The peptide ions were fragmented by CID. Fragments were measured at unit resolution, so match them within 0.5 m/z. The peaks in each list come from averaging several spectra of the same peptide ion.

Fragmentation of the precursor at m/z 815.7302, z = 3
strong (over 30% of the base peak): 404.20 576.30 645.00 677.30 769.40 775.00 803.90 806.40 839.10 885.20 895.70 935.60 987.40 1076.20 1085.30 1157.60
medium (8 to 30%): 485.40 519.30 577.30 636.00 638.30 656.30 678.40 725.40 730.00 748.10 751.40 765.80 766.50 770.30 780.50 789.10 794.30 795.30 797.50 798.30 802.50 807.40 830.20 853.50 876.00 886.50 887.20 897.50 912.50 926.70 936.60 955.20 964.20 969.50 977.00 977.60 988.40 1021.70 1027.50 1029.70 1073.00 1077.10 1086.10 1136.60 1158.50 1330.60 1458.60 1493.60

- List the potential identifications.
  {"YIDTYLKPYPGFYFTGDGATR": "high, 99%"}

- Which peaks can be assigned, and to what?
  404.20,y4
519.30,y5
576.30,y6
577.30,y6 iso1
636.00,y12-H2O++
638.30,b5-H2O
645.00,y12++
656.30,b5 or b11++
677.30,y7
678.40,y7 iso1
730.00,b12++
751.40,b6-H2O
769.40,b6
770.30,b6 iso1
775.00,y14++
802.50,b13-H2O++
806.40,y8-H2O
839.10,y15++
876.00,b14-H2O++
885.20,b14++
886.50,y16-H2O++
895.70,y16++
897.50,b7
926.70,b15-H2O++
935.60,b15++
955.20,b16-H2O++
964.20,b16++
969.50,y9-H2O
977.00,y17++
987.40,y9
988.40,y9 iso1
1021.70,b17++
1027.50,y18++
1085.30,y19++
1157.60,b9
1158.50,b9 iso1
1458.60,b12

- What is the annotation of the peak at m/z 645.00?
  The peak at m/z 645.00 comes from y12++, that is, the last 12 residues (PGFYFTGDGATR), charge 2+.

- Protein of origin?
  Probable acetyl-coenzyme A synthetase (SPCC191.02c, P78773), residues 494 to 514.